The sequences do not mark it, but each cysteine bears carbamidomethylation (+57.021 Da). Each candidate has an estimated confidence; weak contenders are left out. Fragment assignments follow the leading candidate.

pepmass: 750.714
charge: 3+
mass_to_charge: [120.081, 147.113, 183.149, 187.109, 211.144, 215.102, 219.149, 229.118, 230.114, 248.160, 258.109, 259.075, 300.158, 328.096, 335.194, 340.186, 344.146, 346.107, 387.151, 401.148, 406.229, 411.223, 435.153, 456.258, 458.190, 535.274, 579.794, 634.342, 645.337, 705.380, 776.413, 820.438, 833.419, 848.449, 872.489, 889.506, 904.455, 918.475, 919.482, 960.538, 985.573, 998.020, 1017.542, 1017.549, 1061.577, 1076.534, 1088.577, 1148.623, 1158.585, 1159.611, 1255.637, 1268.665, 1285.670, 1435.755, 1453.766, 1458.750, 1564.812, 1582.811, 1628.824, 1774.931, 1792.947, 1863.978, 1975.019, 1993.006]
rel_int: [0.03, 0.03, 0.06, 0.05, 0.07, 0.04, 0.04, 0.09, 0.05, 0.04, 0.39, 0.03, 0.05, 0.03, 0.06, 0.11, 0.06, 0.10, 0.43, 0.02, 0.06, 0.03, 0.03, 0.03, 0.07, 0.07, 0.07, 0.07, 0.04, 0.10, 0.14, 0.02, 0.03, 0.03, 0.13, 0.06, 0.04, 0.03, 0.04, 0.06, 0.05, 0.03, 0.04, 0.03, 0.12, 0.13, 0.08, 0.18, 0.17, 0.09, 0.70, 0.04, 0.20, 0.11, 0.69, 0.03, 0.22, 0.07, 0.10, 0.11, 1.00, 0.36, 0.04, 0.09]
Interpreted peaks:
147.113 → y1
248.160 → y2
335.194 → y3
406.229 → y4
535.274 → y5
634.342 → y6
705.380 → y7
776.413 → y8
889.506 → y9
960.538 → y10
1061.577 → y11
1148.623 → y12
1285.670 → y13
1453.766 → y15
1582.811 → y16
848.449 → y17 2+
1792.947 → y18
1863.978 → y19
1993.006 → y20
258.109 → b2
387.151 → b3
458.190 → b4
1268.665 → y13-NH3
1435.755 → y15-H2O
1564.812 → y16-H2O
1774.931 → y18-H2O
1975.019 → y20-H2O
230.114 → a2
183.149 → internal-PL-CO
211.144 → internal-PL
229.118 → internal-VE
300.158 → internal-VEA
340.186 → internal-PLE
411.223 → internal-EAPL
645.337 → internal-PLEPAH
Possible identities:
* (+43.01)-DVEAPLEPAHSTAIAAVEASTK, probability 0.90
Elemental formula: C96H156N26O36; Calculated monoisotopic mass: 2249.1176 Da; Explained intensity: 70%; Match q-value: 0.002; Protein: Pyruvate kinase (LOC113500423, A0A7E5W8P4); Location: 406-427; Precursor neutral mass: 2249.120 Da; Order not fixed by the main ion series: D1-V2, P8-A9

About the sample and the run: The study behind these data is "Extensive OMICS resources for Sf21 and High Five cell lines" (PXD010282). Species listed for the study: Spodoptera frugiperda and Trichoplusia ni. Sample conditions: strain: High Five; material: cells; extract: tryptic peptides, high pH reversed-phase prefractionated; method: MaxQuant Andromeda peak list, HCD FTMS. The enzyme used for digestion was trypsin. Where isotope peaks gave a fragment's charge, it was converted to its singly charged m/z.